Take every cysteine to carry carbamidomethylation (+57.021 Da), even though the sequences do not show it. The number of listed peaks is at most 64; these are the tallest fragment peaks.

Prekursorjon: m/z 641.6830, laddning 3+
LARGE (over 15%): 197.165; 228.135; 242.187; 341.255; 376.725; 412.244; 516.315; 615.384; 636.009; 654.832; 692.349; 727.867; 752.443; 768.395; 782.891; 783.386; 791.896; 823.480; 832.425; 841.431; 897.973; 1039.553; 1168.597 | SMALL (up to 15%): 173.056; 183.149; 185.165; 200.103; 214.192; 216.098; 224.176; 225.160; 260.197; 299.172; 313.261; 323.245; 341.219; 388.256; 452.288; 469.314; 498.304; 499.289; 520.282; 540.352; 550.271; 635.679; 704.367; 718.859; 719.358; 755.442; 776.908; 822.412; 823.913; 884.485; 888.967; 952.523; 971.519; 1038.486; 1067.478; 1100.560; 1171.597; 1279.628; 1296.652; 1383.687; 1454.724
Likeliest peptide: KIVQASQESEAHVQQLK
Certainty: confident, 99%
Other contenders: nothing close
PTMs: none; Molecular formula: C82H139N25O28; Calculated monoisotopic mass: 1922.0221 Da; Intensity explained: 93%; Bond coverage: 16 of 16; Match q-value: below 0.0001; From protein: Protein unc-84-like B (Sun2, G3I2J5); Protein's organism: Cricetulus griseus; Residues whose order the peaks leave open: none
Assignments: 841.431 y15++ | 727.867 y13++ | 636.009 precursor-NH3+++ | 783.386 y14-NH3++ | 752.443 y6 | 791.896 y14++ | 832.425 b15++ | 615.384 y5 | 897.973 y16++ | 692.349 y12++ | 516.315 y4 | 823.480 y7 | 376.725 y6++ | 1039.553 y9 | 228.135 internal VQ | 654.832 b12++ | 412.244 y7++ | 1168.597 y10 | 341.255 b3 | 242.187 b2 | 782.891 y14-H2O++ | 768.395 b14++ | 520.282 y9++ | 1454.724 y13 | 1171.597 b11 | 888.967 b16++ | 1383.687 y12 | 260.197 y2 | 884.485 b8 | 635.679 precursor-H2O+++ | 823.913 b15-NH3++ | 1100.560 b10 | 952.523 y8 | 540.352 b5 | 499.289 y4-NH3 | 755.442 b7 | 388.256 y3 | 299.172 internal VQA | 704.367 b13++ | 224.176 b2-H2O | 323.245 b3-H2O | 1296.652 y11 | 719.358 y13-NH3++ | 313.261 a3 | 498.304 y4-H2O | 214.192 a2 | 225.160 b2-NH3 | 718.859 y13-H2O++ | 469.314 b4 | 971.519 b9 | 452.288 b4-NH3 | 341.219 internal IVQ | 216.098 internal SQ | 1279.628 y11-NH3 | 200.103 internal QA

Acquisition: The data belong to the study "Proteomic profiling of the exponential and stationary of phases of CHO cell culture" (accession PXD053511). Derived from Cricetulus griseus. The sample: strain: CHO-K1GS (non-antibody producing); material: cell pellet; medium: CD FortiCHO with 4 mM L-glutamine; treatment: cycloheximide before harvest; dose: 100 µg/ml for 5 min; time: 96 h (exponential phase). Proteins were subjected to digestion with trypsin. For these measurements the instrument was Orbitrap Eclipse and fragmentation was done by HCD.